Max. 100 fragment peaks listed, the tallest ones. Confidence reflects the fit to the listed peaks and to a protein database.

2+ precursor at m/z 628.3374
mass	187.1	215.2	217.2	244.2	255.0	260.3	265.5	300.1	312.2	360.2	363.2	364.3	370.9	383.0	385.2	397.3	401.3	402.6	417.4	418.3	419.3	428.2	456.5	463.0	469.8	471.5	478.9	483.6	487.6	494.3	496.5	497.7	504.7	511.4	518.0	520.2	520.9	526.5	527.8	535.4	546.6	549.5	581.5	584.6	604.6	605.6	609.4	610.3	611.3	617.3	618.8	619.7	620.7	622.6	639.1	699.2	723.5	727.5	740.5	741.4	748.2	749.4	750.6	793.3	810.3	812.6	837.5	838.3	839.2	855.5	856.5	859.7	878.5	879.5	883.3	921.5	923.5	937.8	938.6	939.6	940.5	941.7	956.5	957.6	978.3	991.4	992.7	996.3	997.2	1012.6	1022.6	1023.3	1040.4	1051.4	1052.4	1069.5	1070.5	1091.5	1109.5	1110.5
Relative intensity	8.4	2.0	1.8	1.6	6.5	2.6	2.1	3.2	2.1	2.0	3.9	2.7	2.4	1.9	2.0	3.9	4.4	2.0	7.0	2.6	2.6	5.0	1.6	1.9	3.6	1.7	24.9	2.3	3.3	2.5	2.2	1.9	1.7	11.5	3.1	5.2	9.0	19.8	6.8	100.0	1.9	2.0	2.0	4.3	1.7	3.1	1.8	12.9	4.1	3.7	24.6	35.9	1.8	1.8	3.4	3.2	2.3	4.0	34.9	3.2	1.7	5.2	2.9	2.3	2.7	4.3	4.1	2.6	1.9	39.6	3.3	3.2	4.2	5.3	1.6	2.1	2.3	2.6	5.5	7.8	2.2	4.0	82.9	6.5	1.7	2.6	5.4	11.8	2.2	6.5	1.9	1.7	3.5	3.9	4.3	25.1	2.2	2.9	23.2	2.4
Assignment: SVITDTQNHIK (0.99)
Mods: none; Calculated mass: 1254.6568 Da; Mass error: +2.7 ppm; Explained intensity: 65%; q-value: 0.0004; Protein's organism: Acetobacterium wieringae; Observed mass: 1254.660 Da; Peptide ends: one end was not made by the enzyme
Peak annotations: y2 260.3, y3 397.3, y4 511.4, y6 740.5, y7 855.5, y8 956.5, y8^2+ 478.9, y9 1069.5, y9^2+ 535.4, b2 187.1, b3 300.1, b4 401.3, b6 617.3, b9 996.3, b10 1109.5, y4-NH3 494.3, y7-H2O 837.5, y9-H2O^2+ 526.5, b7-H2O 727.5, b10-H2O 1091.5, parent-H2O^2+ 619.7, y6 isotope 741.4, y7-H2O isotope 838.3, y7 isotope 856.5, y8 isotope 957.6, b9 isotope 997.2, y9 isotope 1070.5, b10 isotope 1110.5

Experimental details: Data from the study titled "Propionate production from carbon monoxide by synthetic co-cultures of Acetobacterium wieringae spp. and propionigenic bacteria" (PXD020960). The study covers Acetobacterium wieringae and Anaerotignum neopropionicum DSM 3847. The sample: strain: Acetobacterium wieringae strain JM + Anaerotignum neopropionicum DSM 3847; material: cell pellet; treatment: carbon monoxide with 20 mM acetate; medium: basal medium with 1 mM formate, 0.1 g/L yeast extract, 20 mM acetate, CO/N2/CO2 (50:30:20) headspace; time: day 15; extract: SDS lysate, in-gel trypsin digest; fraction: gel slice 3. Enzymatic digestion was performed using trypsin. Instrument used: LTQ Orbitrap. Fragmentation used: CID. Low-resolution MS/MS; allow 0.5 m/z on fragment masses.